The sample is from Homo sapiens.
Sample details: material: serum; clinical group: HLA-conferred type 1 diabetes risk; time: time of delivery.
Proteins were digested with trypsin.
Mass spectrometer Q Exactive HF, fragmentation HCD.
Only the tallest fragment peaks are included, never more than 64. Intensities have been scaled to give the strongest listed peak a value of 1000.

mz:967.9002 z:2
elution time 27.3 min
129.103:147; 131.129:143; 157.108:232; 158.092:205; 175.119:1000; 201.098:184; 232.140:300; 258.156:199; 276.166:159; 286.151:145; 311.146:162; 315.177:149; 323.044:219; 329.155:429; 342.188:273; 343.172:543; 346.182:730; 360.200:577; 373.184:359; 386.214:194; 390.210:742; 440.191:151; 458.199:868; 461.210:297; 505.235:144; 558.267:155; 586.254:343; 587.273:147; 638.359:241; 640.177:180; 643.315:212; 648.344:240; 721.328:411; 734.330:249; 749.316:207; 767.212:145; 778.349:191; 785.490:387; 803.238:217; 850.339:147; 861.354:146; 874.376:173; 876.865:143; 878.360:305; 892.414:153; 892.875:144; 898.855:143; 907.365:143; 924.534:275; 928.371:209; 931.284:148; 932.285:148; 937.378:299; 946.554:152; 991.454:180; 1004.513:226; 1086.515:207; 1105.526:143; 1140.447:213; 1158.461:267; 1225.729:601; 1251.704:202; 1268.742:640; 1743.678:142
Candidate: ADRDQYELLC[Carbamidomethyl]LDNTR + an iron(III) ion in place of three protons (+52.911 Da) (site open) (high, 90%)
Source protein: Serotransferrin (TF, P02787) | Neutral mass: 1933.786 Da
Annotated peaks: 175.119 y(1) +R, 276.166 y(2) +T, 390.210 y(3) +N, 505.235 y(4) +D, 778.349 y(6) +C[Carbamidomethyl]L, 1004.513 y(8) +LL, 343.172 b(3) +ADR, 458.199 b(4) +D, 586.254 b(5) +Q, 749.316 b(6) +Y, 931.284 b(7) +E[Cation:Fe], 157.108 y(1)-H2O, 158.092 y(1)-NH3, 258.156 y(2)-H2O, 373.184 y(3)-NH3, 440.191 b(4)-H2O, 315.177 a(3), 721.328 a(6), 932.285 b(7) isotope